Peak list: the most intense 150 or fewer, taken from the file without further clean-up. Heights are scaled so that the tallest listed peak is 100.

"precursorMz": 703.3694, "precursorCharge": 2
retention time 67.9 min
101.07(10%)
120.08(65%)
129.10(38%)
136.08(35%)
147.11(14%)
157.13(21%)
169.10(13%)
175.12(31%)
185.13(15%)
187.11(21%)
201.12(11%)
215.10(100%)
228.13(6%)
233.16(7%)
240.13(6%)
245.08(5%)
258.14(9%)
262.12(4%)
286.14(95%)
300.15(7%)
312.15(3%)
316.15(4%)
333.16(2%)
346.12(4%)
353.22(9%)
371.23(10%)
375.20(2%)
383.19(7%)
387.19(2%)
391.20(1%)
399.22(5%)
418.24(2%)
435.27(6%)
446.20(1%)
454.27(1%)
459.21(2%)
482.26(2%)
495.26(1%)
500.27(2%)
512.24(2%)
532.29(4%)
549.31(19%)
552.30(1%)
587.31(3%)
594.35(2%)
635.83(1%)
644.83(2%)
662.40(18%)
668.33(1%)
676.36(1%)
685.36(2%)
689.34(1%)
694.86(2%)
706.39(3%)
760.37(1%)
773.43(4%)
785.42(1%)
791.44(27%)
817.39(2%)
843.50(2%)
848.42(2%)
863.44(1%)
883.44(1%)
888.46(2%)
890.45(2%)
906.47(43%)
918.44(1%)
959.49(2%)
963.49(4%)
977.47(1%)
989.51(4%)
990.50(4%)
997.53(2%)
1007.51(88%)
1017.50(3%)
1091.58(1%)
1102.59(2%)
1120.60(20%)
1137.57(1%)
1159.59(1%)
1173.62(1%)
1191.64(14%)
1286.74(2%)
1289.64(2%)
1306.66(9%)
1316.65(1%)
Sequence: VDALTDEINFLR 0.99
Precursor mass error: -0.5 ppm
Intensity explained: 76%
Bond coverage: 10 of 11
Neutral mass: 1404.724 Da
Annotated peaks: 120.08 -> imm. F; 157.13 -> internal AL-CO; 175.12 -> y1; 185.13 -> internal AL; 187.11 -> a2; 215.10 -> b2; 228.13 -> internal IN; 245.08 -> internal DE; 258.14 -> a3; 262.12 -> internal NF; 286.14 -> b3; 300.15 -> internal DAL; 346.12 -> internal TDE; 371.23 -> a4; 375.20 -> internal INF; 399.22 -> b4; 418.24 -> y3-NH3; 435.27 -> y3; 459.21 -> internal LTDE; 482.26 -> b5-H2O; 495.26 -> y8-H2O^2+; 500.27 -> b5; 532.29 -> y4-NH3; 549.31 -> y4; 587.31 -> y10-H2O^2+; 644.83 -> y11-H2O^2+; 662.40 -> y5; 773.43 -> y6-H2O; 791.44 -> y6; 888.46 -> y7-H2O; 906.47 -> y7; 989.51 -> y8-H2O; 1007.51 -> y8; 1102.59 -> y9-H2O; 1120.60 -> y9; 1173.62 -> y10-H2O; 1191.64 -> y10; 1289.64 -> y11-NH3; 1306.66 -> y11

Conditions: Proteolytic enzyme: trypsin. MS/MS acquired on Q Exactive HF.